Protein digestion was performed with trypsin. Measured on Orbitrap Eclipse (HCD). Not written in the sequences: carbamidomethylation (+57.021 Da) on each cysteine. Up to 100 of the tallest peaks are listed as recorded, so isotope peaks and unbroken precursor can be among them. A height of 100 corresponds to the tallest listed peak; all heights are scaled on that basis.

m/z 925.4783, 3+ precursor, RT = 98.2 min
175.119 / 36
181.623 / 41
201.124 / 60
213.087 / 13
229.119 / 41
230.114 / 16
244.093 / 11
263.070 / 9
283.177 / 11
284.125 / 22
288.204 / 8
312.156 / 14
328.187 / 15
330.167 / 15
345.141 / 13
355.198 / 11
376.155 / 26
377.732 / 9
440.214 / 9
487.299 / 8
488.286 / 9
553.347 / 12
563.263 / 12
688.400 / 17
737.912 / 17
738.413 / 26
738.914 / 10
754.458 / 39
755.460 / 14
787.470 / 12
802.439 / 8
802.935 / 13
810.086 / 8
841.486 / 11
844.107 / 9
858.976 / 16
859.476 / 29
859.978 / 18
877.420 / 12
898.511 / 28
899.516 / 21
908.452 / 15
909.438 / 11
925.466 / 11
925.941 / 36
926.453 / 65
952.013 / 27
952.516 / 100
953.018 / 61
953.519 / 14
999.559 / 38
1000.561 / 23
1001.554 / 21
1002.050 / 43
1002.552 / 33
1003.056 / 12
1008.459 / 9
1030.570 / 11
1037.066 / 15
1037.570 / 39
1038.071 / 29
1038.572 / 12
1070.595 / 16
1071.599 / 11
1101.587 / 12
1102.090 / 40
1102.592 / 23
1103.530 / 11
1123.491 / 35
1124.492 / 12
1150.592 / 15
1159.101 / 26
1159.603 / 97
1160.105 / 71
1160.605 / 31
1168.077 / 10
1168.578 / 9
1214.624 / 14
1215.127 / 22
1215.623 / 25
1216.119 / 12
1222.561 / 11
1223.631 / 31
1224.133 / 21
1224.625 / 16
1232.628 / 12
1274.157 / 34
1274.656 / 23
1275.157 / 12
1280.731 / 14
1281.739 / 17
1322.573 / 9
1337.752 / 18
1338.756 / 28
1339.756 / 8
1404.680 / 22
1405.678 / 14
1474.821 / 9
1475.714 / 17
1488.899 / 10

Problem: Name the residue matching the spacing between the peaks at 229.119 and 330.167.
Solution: Gap of 101.048 observed, consistent with residue mass 101.048 for threonine (T).

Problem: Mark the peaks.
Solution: 175.119 is y1; 487.299 is y5; 754.458 is y8; 377.732 is y8++; 841.486 is y9; 898.511 is y10; 999.559 is y11; 1070.595 is y12; 1280.731 is y14; 1337.752 is y15; 1474.821 is y16; 737.912 is y16++; 802.439 is y17++; 858.976 is y18++; 952.013 is y19++; 1037.066 is y21++; 1101.587 is y22++; 1159.101 is y23++; 229.119 is b2; 330.167 is b3; 1150.592 is y23-NH3++; 1214.624 is y24-NH3++; 312.156 is b3-H2O; 440.214 is b4-H2O; 201.124 is a2; 230.114 is int(ATG); 345.141 is int(TQD); 355.198 is int(SPAV); 738.413 is y16++ 13C; 738.914 is y16++ 13C2; 755.460 is y8 13C; 802.935 is y17++ 13C; 859.476 is y18++ 13C; 859.978 is y18++ 13C2; 899.516 is y10 13C; 1000.561 is y11 13C; 1071.599 is y12 13C; 1215.127 is y24-NH3++ 13C; 1215.623 is y24-NH3++ 13C2; 1216.119 is y24-NH3++ 13C3; 1281.739 is y14 13C; 1338.756 is y15 13C; 1339.756 is y15 13C2

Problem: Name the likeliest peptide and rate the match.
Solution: DLTQDEAVWLEHGPLATGSPAVVAAAR
Probability: 0.99

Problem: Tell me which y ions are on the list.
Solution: y1, y5, y8, y9, y10, y11, y12, y14, y15, y16, y17, y18, y19, y21, y22 and y23.

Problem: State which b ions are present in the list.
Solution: b2 and b3.